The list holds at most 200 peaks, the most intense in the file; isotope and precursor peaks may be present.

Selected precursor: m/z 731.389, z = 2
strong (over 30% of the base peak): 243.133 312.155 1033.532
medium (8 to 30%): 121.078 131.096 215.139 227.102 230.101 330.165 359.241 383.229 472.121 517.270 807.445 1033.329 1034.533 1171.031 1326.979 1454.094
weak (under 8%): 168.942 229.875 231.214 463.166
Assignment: LESVPELGYDALR (0.90)
Explained intensity: 73%; Source protein: Long-chain-fatty-acid--CoA ligase (LOC112280039, A9S4H4); Taxon: Physcomitrium patens; Order taken from the database: L1-E2, P5-E6, L7-D10, A11-R13
Annotated peaks:
m/z 1033.532: y9
m/z 243.133: b2
m/z 312.155: b3-H2O
m/z 1034.533: y9 13C
m/z 517.270: y9^2
m/z 330.165: b3
m/z 215.139: a2
m/z 359.241: y3
m/z 227.102: internal PE
m/z 807.445: y7

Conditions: In terms of species, the sample is from Physcomitrium patens. The sample: material: protonema; treatment: low light; mixed genotypes: wild type background (plastid roGFP2 sensor line) and gr1 knockout. The peptides result from digestion with trypsin. Fragmentation: HCD; instrument: Q Exactive.